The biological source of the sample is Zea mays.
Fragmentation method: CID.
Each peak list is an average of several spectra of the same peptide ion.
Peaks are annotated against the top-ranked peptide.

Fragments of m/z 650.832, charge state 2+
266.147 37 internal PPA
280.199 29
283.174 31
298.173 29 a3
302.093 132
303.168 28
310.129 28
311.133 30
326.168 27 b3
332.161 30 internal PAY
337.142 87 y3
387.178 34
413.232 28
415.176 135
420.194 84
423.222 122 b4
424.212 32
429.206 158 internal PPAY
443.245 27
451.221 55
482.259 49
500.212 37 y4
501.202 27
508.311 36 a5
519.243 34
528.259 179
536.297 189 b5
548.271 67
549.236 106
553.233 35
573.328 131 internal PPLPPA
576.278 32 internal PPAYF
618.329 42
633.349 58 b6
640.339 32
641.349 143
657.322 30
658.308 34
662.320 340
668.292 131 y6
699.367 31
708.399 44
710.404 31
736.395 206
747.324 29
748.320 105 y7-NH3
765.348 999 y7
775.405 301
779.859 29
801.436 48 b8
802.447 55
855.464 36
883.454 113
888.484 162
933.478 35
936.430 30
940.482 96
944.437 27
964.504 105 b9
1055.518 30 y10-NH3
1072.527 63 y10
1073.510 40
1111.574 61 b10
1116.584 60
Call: LDPPLPPAYFGN
How sure: 99%
Modifications: none
Calculated monoisotopic mass: 1299.6499 Da